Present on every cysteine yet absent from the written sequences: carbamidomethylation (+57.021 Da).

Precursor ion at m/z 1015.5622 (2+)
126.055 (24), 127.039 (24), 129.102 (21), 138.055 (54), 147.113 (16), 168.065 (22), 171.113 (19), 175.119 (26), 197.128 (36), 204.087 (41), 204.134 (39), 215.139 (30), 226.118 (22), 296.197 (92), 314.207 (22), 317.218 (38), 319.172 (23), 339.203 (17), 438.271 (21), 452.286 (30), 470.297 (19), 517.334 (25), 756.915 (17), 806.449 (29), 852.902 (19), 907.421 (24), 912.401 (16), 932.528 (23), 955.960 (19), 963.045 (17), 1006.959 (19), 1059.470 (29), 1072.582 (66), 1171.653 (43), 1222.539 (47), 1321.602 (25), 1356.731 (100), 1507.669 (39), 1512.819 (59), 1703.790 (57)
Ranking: no confident match
Measured neutral mass: 2029.110 Da

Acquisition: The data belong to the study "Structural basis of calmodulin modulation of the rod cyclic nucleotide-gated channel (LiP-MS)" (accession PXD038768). The sample under study is from Bos taurus. Protein cleavage by trypsin. MS instrument: Orbitrap Exploris 480 | fragmentation: HCD.